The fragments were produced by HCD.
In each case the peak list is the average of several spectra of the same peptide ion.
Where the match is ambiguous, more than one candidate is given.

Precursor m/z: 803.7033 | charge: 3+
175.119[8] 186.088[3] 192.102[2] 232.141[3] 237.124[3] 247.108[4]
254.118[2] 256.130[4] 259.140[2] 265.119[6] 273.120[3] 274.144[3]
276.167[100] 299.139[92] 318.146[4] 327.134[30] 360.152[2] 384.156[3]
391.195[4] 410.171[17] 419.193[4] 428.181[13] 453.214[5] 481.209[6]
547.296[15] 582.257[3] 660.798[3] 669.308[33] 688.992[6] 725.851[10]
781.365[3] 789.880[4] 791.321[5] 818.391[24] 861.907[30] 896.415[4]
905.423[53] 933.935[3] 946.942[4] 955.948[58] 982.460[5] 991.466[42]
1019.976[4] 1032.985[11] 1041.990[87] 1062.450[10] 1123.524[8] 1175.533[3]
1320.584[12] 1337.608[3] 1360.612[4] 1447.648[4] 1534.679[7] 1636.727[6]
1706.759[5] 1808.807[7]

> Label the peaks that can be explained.
y1 175.119
y2 276.167
y3 391.195
y4 547.296
y12 1337.608
y12²⁺ 669.308
y13²⁺ 725.851
y14²⁺ 789.880
y15²⁺ 818.391
y16²⁺ 861.907
y17²⁺ 905.423
y18²⁺ 955.948
y19²⁺ 991.466
y20²⁺ 1041.990
y21²⁺ 1123.524
b2 327.134
b3 428.181
y2-NH3 259.140
y7-NH3²⁺ 453.214
y12-NH3 1320.584
y12-NH3²⁺ 660.798
y14-NH3²⁺ 781.365
y17-H2O²⁺ 896.415
y18-H2O²⁺ 946.942
y19-H2O²⁺ 982.460
y20-H2O²⁺ 1032.985
b3-H2O 410.171
b4-H2O 481.209
b5-H2O 582.257
a2 299.139
int. GQ 186.088
int. YT-CO 237.124
int. YT-H2O 247.108
int. TAT-H2O 256.130
int. YT 265.119
int. SGQ 273.120
int. TAT 274.144
int. SSGQ 360.152

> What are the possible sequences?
{"YYTATSSGQLPSGSSPYDRDTR": 0.99}

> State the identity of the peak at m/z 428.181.
That's b3 at m/z 428.181, in other words the first 3 residues (YYT), charge 1+.